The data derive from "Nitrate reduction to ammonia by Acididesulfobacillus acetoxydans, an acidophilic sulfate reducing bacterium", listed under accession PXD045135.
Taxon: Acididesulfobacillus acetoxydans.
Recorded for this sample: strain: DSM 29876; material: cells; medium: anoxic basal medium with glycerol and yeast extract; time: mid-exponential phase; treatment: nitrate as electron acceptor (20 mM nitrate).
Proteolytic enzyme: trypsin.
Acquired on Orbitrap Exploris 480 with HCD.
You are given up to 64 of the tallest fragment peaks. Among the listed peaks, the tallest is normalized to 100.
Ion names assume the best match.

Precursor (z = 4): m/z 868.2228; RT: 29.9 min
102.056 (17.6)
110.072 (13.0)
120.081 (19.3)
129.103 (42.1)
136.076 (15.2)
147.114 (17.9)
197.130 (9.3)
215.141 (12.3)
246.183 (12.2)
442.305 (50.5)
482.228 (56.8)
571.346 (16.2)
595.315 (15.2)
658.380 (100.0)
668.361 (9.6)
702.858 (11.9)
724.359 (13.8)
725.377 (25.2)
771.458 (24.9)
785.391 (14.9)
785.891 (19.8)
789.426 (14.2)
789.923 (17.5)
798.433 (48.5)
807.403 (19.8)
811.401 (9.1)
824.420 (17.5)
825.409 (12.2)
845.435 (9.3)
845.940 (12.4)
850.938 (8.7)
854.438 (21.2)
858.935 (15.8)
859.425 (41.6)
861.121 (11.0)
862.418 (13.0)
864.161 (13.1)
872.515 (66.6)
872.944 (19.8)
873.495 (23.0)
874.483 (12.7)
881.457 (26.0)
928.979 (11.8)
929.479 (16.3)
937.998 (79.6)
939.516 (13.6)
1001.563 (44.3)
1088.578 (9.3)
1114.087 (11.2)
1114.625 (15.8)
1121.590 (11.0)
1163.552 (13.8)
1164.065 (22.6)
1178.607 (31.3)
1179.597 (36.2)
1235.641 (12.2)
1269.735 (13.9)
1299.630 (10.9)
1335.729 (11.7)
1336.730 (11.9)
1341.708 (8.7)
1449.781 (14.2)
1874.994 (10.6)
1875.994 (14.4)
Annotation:
* 147.114 = y1
* 246.183 = y2
* 442.305 = y4
* 571.346 = y5
* 658.380 = y6
* 771.458 = y7
* 872.515 = y8
* 1001.563 = y9
* 1114.625 = y10
* 798.433 = y15 2+
* 1335.729 = b12
* 668.361 = b12 2+
* 725.377 = b13 2+
* 824.420 = b15 2+
* 881.457 = b16 2+
* 1874.994 = b17
* 937.998 = b17 2+
* 1114.087 = b21 2+
* 1178.607 = b22 2+
* 129.103 = y1-H2O
* 789.426 = y15-H2O 2+
* 789.923 = y15-NH3 2+
* 872.944 = b16-NH3 2+
* 928.979 = b17-H2O 2+
* 929.479 = b17-NH3 2+
* 197.130 = PV internal
* 215.141 = TI internal
* 482.228 = PPSAE internal
* 595.315 = PPSAEI internal
* 102.056 = immonium E
* 110.072 = immonium H
* 120.081 = immonium F
* 1336.730 = b12 13C
* 1875.994 = b17 13C
Best hit: VKPLHGQVFDVDNPTNLPPSAEIETISEPVVK
Conf.: fairly confident
Alternatives: none
Mods: none | Monoisotopic mass: 3468.8141 Da | Error: +13.8 ppm | Share of listed intensity explained: 66% | Cleavages seen: 15 of 31